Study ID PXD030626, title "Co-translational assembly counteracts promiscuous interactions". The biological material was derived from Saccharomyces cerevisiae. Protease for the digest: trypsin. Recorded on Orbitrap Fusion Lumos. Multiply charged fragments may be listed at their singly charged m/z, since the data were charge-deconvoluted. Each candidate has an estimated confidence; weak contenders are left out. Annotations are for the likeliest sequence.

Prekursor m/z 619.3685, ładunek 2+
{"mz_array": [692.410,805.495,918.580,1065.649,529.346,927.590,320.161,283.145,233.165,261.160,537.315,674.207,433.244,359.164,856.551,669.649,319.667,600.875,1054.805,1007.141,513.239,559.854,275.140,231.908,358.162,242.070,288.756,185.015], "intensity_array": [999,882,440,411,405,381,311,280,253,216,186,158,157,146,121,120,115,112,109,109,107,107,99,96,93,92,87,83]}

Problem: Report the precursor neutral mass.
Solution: Evaluating 2 × (m/z − 1.00728) gives 1236.722 Da.

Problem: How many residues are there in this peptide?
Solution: Length: 11 residues.

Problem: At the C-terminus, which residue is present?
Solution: It is arginine (R).

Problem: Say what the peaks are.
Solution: 529.346 -> y5; 692.410 -> y6; 805.495 -> y7; 918.580 -> y8; 1065.649 -> y9; 320.161 -> b3; 433.244 -> b4; 233.165 -> int. FL-CO; 261.160 -> int. FL

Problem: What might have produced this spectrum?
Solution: TAFLLYGLALR
Conf.: almost certain

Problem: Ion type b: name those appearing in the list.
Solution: b3 and b4.